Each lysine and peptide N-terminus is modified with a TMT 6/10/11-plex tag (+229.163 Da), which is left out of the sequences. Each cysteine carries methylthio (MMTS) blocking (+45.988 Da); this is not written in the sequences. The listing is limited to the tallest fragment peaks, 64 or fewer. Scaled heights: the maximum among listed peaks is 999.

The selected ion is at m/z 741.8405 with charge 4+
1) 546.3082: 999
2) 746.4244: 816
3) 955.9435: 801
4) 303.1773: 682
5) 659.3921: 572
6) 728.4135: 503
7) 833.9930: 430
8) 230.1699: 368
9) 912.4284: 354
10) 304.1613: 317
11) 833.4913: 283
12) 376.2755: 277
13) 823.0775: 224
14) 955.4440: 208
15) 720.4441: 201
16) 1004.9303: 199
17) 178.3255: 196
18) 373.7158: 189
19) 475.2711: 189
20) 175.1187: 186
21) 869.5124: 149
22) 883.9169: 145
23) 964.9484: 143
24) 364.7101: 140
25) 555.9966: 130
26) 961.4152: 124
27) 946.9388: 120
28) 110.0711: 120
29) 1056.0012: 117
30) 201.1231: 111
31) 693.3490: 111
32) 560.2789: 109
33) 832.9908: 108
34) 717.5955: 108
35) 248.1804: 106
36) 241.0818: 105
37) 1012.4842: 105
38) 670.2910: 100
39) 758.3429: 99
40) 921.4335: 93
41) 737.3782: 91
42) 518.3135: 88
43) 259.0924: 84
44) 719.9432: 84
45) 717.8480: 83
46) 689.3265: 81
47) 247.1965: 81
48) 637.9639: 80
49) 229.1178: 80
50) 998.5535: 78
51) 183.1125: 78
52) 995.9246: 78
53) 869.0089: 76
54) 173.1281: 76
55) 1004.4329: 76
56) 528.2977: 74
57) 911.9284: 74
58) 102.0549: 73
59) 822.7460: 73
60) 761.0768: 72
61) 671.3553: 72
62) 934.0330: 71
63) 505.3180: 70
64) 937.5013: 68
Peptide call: SASALSISGGEEKS[+79.9663]EHS[+79.9663]EAADQR, probability 55%; else SASALSIS[+79.9663]GGEEKSEHS[+79.9663]EAADQR, probability 40%
Too few site-determining ions to place the modification firmly.
What each peak is, taking the likeliest candidate:
mz,ion
102.0549,imm. E
110.0711,imm. H
175.1187,y1
230.1699,cleaved tag
303.1773,y2
475.2711,b3
518.3135,a4
528.2977,b4-H2O
546.3082,b4
560.2789,y5
659.3921,b5
689.3265,y6
728.4135,b6-H2O
746.4244,b6
758.3429,y7-H3PO4
937.5013,b15-H3PO4 2+
1004.4329,y16-H3PO4 2+

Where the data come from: The sample derives from Mus musculus. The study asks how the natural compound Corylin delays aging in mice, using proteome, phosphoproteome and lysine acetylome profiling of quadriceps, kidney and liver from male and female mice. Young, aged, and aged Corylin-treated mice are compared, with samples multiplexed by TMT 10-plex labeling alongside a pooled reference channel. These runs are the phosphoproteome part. Recorded for this sample: strain: C57BL/6J; material: quadriceps muscle; extract: TiO2 phosphopeptide enrichment (acetyl-lysine flow-through); sex: male; mixed groups: young, aged, aged + Corylin, pooled reference. The proteins underwent trypsin digestion. Instrument = Orbitrap Fusion Lumos.